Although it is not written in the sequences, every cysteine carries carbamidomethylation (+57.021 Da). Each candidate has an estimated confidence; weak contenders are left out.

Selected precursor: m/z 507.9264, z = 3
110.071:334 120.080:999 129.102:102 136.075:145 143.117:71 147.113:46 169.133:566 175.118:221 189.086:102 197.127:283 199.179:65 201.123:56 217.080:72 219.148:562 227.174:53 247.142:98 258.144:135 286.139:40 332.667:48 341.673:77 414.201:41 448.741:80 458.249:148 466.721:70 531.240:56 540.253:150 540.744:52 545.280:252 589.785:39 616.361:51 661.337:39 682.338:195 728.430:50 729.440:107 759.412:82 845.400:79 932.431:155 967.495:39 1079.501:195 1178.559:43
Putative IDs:
1. FVPVFSYHSPWR: 0.99
Mods: none; Elemental formula: C76H100N18O16; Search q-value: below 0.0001; From protein: V-type proton ATPase subunit (PHATR_21030, B5Y3H8); Protein positions: 374-385; Species: Phaeodactylum tricornutum; Measured neutral mass: 1520.757 Da; Order taken from the database: F1-V2, P10-W11
Matched peaks: 110.071 [imm(H)], 120.080 [imm(F)], 136.075 [imm(Y)], 169.133 [internal VP-CO], 175.118 [y1], 197.127 [internal VP], 219.148 [a2], 247.142 [b2], 332.667 [y5-H2O^2+], 341.673 [y5^2+], 414.201 [y6-H2O^2+], 458.249 [y3], 466.721 [y7^2+], 540.253 [y8^2+], 545.280 [y4], 589.785 [y9^2+], 682.338 [y5], 845.400 [y6], 932.431 [y7], 1079.501 [y8], 1178.559 [y9]

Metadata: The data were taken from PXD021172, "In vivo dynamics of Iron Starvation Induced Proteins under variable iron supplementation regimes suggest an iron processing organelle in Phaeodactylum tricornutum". Species: Phaeodactylum tricornutum. Sample conditions: material: cells. enzyme=trypsin. The peptides were measured on Q Exactive Plus.